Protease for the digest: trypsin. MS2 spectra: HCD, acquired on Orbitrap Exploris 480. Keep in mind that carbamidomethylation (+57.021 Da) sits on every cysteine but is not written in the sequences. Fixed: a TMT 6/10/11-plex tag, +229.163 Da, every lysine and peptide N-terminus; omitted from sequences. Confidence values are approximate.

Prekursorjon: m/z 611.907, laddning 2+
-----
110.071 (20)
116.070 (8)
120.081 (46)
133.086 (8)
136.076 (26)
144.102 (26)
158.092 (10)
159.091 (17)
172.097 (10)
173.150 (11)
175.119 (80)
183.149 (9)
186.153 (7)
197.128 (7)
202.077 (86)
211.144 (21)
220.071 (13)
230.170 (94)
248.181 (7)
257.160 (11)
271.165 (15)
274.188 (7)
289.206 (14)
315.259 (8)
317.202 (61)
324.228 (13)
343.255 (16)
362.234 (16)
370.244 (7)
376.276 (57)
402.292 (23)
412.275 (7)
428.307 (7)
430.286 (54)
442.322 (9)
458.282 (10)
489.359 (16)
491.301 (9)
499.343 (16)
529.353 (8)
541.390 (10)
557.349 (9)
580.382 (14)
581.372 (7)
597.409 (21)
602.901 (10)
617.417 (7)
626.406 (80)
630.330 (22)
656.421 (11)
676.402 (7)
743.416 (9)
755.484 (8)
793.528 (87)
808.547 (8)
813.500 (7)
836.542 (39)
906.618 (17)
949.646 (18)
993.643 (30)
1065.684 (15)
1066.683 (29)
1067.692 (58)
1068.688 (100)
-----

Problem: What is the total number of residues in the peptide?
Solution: Length: 9 residues.

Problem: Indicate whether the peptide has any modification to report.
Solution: None.

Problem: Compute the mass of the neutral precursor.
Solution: Computed: 1221.799 Da. Method: (m/z − 1.00728) × 2.

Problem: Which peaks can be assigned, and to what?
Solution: {"y1 +R": 175.119, "y2 +V": 274.188, "y5 +PLI": 597.409, "y7 +PV": 793.528, "y8 +L": 906.618, "b1 +S": 317.202, "b2 +L": 430.286, "b4 +PV": 626.406, "b6 +PL": 836.542, "y1-NH3": 158.092, "y2-NH3": 257.160, "y3-NH3": 370.244, "y5-NH3": 580.382, "b2-H2O": 412.275, "a1": 289.206, "a2": 402.292, "a3": 499.343, "a6": 808.547, "prec-H2O++": 602.901, "int PLI": 324.228, "cleaved tag": 230.170}

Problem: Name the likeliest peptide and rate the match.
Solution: SLPVPLIVR
P(correct): 0.99